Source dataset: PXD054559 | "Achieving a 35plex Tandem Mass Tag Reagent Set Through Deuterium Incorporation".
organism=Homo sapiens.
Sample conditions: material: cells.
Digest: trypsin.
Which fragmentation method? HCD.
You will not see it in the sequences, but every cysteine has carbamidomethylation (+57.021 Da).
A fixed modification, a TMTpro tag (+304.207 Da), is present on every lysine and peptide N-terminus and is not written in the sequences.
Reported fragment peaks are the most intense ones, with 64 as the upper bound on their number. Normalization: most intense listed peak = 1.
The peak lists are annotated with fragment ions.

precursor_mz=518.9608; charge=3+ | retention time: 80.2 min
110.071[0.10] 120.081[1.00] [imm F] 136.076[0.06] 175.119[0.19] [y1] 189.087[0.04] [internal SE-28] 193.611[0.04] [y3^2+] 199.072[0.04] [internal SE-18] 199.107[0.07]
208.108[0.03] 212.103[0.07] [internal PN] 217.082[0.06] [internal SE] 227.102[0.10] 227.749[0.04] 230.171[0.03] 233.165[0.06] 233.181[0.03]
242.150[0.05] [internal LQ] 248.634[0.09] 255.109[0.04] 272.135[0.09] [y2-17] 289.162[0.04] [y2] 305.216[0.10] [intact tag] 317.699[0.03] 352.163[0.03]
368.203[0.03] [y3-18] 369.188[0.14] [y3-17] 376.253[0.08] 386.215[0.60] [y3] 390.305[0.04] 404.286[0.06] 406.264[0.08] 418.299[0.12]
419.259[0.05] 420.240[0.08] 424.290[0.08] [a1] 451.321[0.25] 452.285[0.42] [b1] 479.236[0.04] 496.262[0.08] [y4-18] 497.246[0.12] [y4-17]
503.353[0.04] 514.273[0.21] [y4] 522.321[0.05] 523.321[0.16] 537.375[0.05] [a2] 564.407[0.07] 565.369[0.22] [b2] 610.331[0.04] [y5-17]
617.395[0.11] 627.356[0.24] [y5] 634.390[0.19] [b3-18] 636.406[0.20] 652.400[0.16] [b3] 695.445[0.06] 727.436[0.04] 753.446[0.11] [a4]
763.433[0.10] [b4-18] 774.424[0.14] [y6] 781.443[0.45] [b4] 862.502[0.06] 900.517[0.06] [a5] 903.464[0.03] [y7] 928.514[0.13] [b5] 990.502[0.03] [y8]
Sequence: FISEFLQPNR
ID confidence: confident
Lower-ranked matches: none close
Precursor error: +5.1 ppm
Explained intensity: 70%
Cleavages seen: 9 of 9
Observed mass: 1553.861 Da
Order not fixed by the main ion series: none